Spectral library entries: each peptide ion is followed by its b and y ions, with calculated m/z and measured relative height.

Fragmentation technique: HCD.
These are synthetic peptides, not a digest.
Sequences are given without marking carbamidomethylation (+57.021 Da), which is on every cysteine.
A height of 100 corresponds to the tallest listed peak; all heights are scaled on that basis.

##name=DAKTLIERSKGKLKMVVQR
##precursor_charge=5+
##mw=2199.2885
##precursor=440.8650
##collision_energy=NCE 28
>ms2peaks
* 175.119 / 20 y1
* 187.071 / 10 b2
* 201.627 / 7 y3²⁺
* 251.161 / 10 y4²⁺
* 303.178 / 80 y2
* 315.166 / 4 b3
* 316.681 / 4 y5²⁺
* 353.555 / 7 y9³⁺
* 380.729 / 5 y6²⁺
* 402.246 / 100 y3
* 416.214 / 11 b4
* 437.271 / 34 y7²⁺
* 443.261 / 12 b12³⁺
* 477.298 / 4 y12³⁺
* 501.314 / 37 y4
* 501.318 / 37 y8²⁺
* 520.312 / 55 y13³⁺
* 523.654 / 18 b14³⁺
* 529.298 / 15 b5
* 529.829 / 12 y9²⁺
* 558.007 / 70 y14³⁺
* 567.334 / 32 b15³⁺
* 571.830 / 4 b10²⁺
* 595.701 / 21 y15³⁺
* 600.357 / 32 b16³⁺
* 629.384 / 25 y16³⁺
* 632.355 / 21 y5
* 720.930 / 3 b13²⁺
* 760.450 / 3 y6

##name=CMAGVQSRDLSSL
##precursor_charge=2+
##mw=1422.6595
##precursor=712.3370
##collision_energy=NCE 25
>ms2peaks
* 132.102 / 4 y1
* 219.134 / 39 y2
* 292.078 / 74 b2
* 306.166 / 22 y3
* 363.116 / 67 b3
* 419.250 / 2 y4
* 420.137 / 27 b4
* 503.216 / 17 b9²⁺
* 519.205 / 29 b5
* 534.277 / 1 y5
* 559.758 / 28 b10²⁺
* 566.801 / 6 y11²⁺
* 603.274 / 38 b11²⁺
* 632.322 / 2 y12²⁺
* 646.790 / 19 b12²⁺
* 647.264 / 18 b6
* 690.378 / 13 y6
* 734.296 / 3 b7
* 777.410 / 38 y7
* 890.397 / 9 b8
* 905.469 / 80 y8
* 1004.537 / 16 y9
* 1005.424 / 9 b9
* 1061.559 / 78 y10
* 1118.508 / 40 b10
* 1132.596 / 100 y11
* 1205.540 / 26 b11
* 1263.636 / 2 y12
* 1292.572 / 2 b12

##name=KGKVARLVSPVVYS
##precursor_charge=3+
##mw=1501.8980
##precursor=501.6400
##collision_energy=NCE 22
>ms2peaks
* 106.050 / 7 y1
* 269.113 / 21 y2
* 314.219 / 1 b3
* 368.182 / 1 y3
* 426.793 / 1 b8²⁺
* 470.309 / 1 b9²⁺
* 518.835 / 1 b10²⁺
* 568.369 / 21 b11²⁺
* 617.903 / 100 b12²⁺
* 699.435 / 21 b13²⁺
* 852.578 / 1 b8
* 939.610 / 1 b9
* 1135.731 / 1 b11
* 1234.799 / 1 b12

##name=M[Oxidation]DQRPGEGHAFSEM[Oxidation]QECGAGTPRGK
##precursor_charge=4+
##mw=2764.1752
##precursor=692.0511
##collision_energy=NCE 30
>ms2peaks
* 204.134 / 9 y2
* 263.070 / 9 b2
* 308.182 / 12 y6²⁺
* 372.212 / 13 y8²⁺
* 452.227 / 37 y9²⁺
* 457.288 / 45 y4
* 486.874 / 10 b13³⁺
* 512.717 / 41 b9²⁺
* 516.748 / 11 y10²⁺
* 535.886 / 26 b14³⁺
* 547.229 / 8 b4
* 548.235 / 41 b10²⁺
* 557.580 / 23 y15³⁺
* 558.336 / 13 y5
* 578.572 / 11 b15³⁺
* 615.357 / 80 y6
* 621.586 / 23 b16³⁺
* 621.770 / 20 b11²⁺
* 654.295 / 9 y12²⁺
* 665.286 / 16 b12²⁺
* 729.807 / 46 b13²⁺
* 743.416 / 100 y8
* 762.333 / 17 y14²⁺
* 803.325 / 89 b14²⁺
* 830.346 / 11 b7
* 835.867 / 25 y15²⁺
* 867.354 / 52 b15²⁺
* 871.385 / 20 y16²⁺
* 887.368 / 11 b8
* 903.447 / 79 y9
* 931.875 / 42 b16²⁺
* 1040.401 / 16 b18²⁺

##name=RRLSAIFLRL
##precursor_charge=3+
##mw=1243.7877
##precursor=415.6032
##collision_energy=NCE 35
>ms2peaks
* 132.102 / 66 y1
* 157.108 / 14 b2²⁺
* 257.166 / 11 b4²⁺
* 288.203 / 31 y2
* 349.227 / 32 b6²⁺
* 401.287 / 24 y3
* 422.761 / 86 b7²⁺
* 479.303 / 23 b8²⁺
* 548.355 / 100 y4
* 584.363 / 10 b5
* 661.440 / 24 y5
* 819.509 / 10 y7

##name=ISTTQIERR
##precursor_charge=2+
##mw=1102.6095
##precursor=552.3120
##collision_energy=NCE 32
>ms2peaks
* 175.119 / 98 y1
* 201.123 / 28 b2
* 302.171 / 2 b3
* 331.220 / 100 y2
* 351.206 / 8 y5²⁺
* 401.730 / 14 y6²⁺
* 403.219 / 3 b4
* 452.254 / 40 y7²⁺
* 460.263 / 8 y3
* 495.770 / 73 y8²⁺
* 573.347 / 9 y4
* 644.361 / 5 b6
* 701.405 / 14 y5
* 773.404 / 9 b7
* 802.453 / 8 y6
* 903.501 / 8 y7
* 929.505 / 32 b8
* 990.533 / 11 y8

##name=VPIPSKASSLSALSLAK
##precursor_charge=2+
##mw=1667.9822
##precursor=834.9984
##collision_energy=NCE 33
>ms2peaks
* 147.113 / 29 y1
* 197.128 / 100 b2
* 218.150 / 26 y2
* 310.213 / 23 b3
* 331.234 / 10 y3
* 418.266 / 19 y4
* 588.353 / 12 y12²⁺
* 602.387 / 8 y6
* 631.869 / 16 y13²⁺
* 680.396 / 93 y14²⁺
* 689.419 / 17 y7
* 736.938 / 5 y15²⁺
* 785.464 / 7 y16²⁺
* 802.503 / 5 y8
* 889.535 / 10 y9
* 976.567 / 36 y10
* 980.578 / 6 b10
* 1047.604 / 41 y11
* 1175.699 / 6 y12
* 1251.731 / 5 b13
* 1262.731 / 13 y13
* 1359.784 / 71 y14
* 1472.868 / 9 y15

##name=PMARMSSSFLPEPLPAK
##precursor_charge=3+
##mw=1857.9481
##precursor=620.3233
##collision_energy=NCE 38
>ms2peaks
* 147.113 / 26 y1
* 218.150 / 9 y2
* 229.101 / 2 b2
* 315.203 / 100 y3
* 337.659 / 3 b6²⁺
* 376.221 / 10 y7²⁺
* 381.175 / 4 b7²⁺
* 424.691 / 4 b8²⁺
* 428.287 / 6 y4
* 456.239 / 3 b4
* 525.340 / 48 y5
* 654.382 / 5 y6
* 674.311 / 5 b6
* 751.435 / 41 y7
* 761.343 / 4 b7
* 848.375 / 32 b8
* 864.519 / 3 y8
* 995.444 / 35 b9
* 1108.528 / 9 b10

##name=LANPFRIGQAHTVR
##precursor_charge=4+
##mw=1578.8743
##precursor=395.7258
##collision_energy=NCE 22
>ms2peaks
* 175.119 / 1 y1
* 185.128 / 14 b2
* 256.651 / 2 y4²⁺
* 299.171 / 2 b3
* 375.235 / 4 y3
* 395.560 / 12 y10³⁺
* 427.911 / 87 y11³⁺
* 465.925 / 100 y12³⁺
* 489.604 / 64 y13³⁺
* 512.294 / 5 y4
* 519.302 / 2 y9²⁺
* 592.836 / 7 y10²⁺
* 641.362 / 57 y11²⁺

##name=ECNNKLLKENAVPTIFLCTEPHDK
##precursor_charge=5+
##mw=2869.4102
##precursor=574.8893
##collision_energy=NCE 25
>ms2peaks
* 147.113 / 3 y1
* 248.629 / 3 y4²⁺
* 262.140 / 2 y2
* 290.081 / 3 b2
* 399.199 / 2 y3
* 436.718 / 3 b7²⁺
* 438.887 / 4 b11³⁺
* 443.690 / 6 y7²⁺
* 471.910 / 2 b12³⁺
* 486.575 / 39 y12³⁺
* 496.251 / 20 y4
* 500.232 / 7 y8²⁺
* 573.766 / 13 y9²⁺
* 575.638 / 100 b15³⁺
* 622.309 / 3 b10²⁺
* 625.294 / 4 y5
* 630.308 / 8 y10²⁺
* 657.827 / 49 b11²⁺
* 662.356 / 2 b17³⁺
* 680.832 / 7 y11²⁺
* 707.361 / 14 b12²⁺
* 726.342 / 11 y6
* 729.358 / 94 y12²⁺
* 742.393 / 7 y19³⁺
* 806.412 / 7 b14²⁺
* 814.411 / 2 y14²⁺
* 862.954 / 3 b15²⁺
* 872.429 / 10 b7
* 886.372 / 15 y7
* 999.456 / 7 y8
* 1146.525 / 8 y9
* 1259.609 / 2 y10

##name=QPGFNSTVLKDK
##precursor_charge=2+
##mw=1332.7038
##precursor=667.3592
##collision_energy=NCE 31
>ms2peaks
* 147.113 / 40 y1
* 226.119 / 16 b2
* 262.140 / 100 y2
* 390.235 / 68 y3
* 452.759 / 7 y8²⁺
* 503.319 / 55 y4
* 526.293 / 4 y9²⁺
* 554.803 / 16 y10²⁺
* 594.306 / 20 b11²⁺
* 602.387 / 18 y5
* 603.330 / 33 y11²⁺
* 703.435 / 28 y6
* 790.467 / 65 y7
* 904.510 / 63 y8
* 944.484 / 5 b9
* 1108.600 / 38 y10
* 1205.652 / 5 y11

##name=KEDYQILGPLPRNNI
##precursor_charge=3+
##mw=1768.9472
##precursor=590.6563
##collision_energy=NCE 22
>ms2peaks
* 132.102 / 3 y1
* 246.145 / 1 y2
* 307.174 / 13 y5²⁺
* 332.650 / 18 b5²⁺
* 363.716 / 1 y6²⁺
* 373.172 / 1 b3
* 389.193 / 30 b6²⁺
* 412.243 / 83 y7²⁺
* 440.754 / 59 y8²⁺
* 445.735 / 29 b7²⁺
* 474.245 / 31 b8²⁺
* 497.296 / 21 y9²⁺
* 516.289 / 1 y4
* 522.772 / 12 b9²⁺
* 536.235 / 3 b4
* 553.838 / 2 y10²⁺
* 579.314 / 6 b10²⁺
* 613.342 / 91 y5
* 664.294 / 50 b5
* 726.426 / 6 y6
* 762.912 / 3 b13²⁺
* 777.378 / 100 b6
* 819.934 / 12 b14²⁺
* 821.433 / 2 y14²⁺
* 823.478 / 66 y7
* 880.500 / 93 y8
* 890.462 / 34 b7
* 947.483 / 44 b8
* 993.584 / 12 y9
* 1044.536 / 1 b9
* 1157.620 / 2 b10